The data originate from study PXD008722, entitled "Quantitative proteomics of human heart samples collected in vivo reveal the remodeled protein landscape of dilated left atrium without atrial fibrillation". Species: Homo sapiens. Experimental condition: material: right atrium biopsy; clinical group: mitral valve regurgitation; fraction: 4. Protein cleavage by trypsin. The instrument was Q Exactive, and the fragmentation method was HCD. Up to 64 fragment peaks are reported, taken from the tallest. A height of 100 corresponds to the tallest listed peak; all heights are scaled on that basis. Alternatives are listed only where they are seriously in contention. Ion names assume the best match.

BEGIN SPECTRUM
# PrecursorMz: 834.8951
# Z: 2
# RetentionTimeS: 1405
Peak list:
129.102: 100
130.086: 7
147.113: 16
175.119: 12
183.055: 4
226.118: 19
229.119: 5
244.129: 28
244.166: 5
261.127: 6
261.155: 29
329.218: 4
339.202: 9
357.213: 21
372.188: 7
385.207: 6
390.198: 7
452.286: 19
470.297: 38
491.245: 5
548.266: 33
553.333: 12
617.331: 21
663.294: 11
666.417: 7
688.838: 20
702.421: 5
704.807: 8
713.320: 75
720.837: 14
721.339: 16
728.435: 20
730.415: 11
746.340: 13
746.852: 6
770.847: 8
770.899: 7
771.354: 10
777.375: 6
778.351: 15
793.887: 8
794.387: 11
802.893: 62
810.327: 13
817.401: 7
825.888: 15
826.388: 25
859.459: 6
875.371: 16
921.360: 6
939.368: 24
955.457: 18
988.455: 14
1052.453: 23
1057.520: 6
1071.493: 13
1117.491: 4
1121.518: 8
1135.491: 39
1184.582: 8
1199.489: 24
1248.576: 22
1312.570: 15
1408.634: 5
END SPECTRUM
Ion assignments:
129.102	y1-H2O
802.893	precursor-CH4SO 2+
1135.491	y10-CH4SO
470.297	b4
548.266	y5
261.155	y2
244.129	y2-NH3
826.388	precursor-H2O 2+ isotope
939.368	y8
1199.489	y10
1052.453	y9
1248.576	y11-CH4SO
357.213	b3
617.331	b5
688.838	y12-CH4SO 2+
452.286	b4-H2O
721.339	y12 2+ isotope
875.371	y8-CH4SO
147.113	y1
1312.570	y11
778.351	y13 2+
825.888	precursor-H2O 2+
988.455	y9-CH4SO
720.837	y12 2+
810.327	y7
553.333	b5-CH4SO
730.415	b6
663.294	y6
339.202	b3-H2O
1121.518	b9
130.086	y1-NH3
372.188	y3-H2O
390.198	y3
666.417	b6-CH4SO
1057.520	b9-CH4SO
261.127	int(LM(+15.99))
921.360	y8-H2O
859.459	b7
491.245	y4
1408.634	b12
702.421	a6
229.119	b2
329.218	a3
Putative IDs:
- IDKLM(+15.99)IEM(+15.99)DGTENK [99%]
PTMs: oxidation on M5 and oxidation on M8
Chemical formula: C68H117N17O27S2
Calculated mass: 1667.7746 Da
Intensity explained: 74%
Bonds covered: 13 of 13
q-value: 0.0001
Source protein: Alpha-enolase (ENO1, P06733)
Residues: 90-103
Neutral mass: 1667.776 Da